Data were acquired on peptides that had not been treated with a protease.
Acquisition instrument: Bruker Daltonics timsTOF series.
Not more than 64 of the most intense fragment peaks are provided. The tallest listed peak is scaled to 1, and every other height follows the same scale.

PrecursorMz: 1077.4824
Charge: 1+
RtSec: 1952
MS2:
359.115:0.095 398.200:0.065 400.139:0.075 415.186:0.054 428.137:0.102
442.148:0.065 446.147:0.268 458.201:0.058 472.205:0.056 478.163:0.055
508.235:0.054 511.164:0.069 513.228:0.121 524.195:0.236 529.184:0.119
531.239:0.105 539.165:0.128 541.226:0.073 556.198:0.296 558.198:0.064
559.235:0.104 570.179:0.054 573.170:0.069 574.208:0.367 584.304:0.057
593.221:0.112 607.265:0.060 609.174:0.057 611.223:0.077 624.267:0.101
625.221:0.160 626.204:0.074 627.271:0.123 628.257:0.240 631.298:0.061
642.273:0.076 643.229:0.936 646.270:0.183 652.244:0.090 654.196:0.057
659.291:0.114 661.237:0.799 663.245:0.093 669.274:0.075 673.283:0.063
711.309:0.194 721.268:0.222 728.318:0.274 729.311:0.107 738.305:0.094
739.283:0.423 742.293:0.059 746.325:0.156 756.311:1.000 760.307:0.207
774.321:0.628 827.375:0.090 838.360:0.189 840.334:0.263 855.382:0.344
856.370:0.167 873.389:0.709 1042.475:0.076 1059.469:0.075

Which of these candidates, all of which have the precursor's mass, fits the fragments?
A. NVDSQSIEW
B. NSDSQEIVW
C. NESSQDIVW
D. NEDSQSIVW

D

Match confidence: very high
Peak identities: 359.12 is b3, 446.15 is b4, 574.21 is b5, 661.24 is b6, 774.32 is b7, 873.39 is b8, 428.14 is b4-H2O, 556.20 is b5-H2O, 643.23 is b6-H2O, 756.31 is b7-H2O, 855.38 is b8-H2O, 856.37 is b8-NH3, 746.33 is a7, 1059.47 is prec-H2O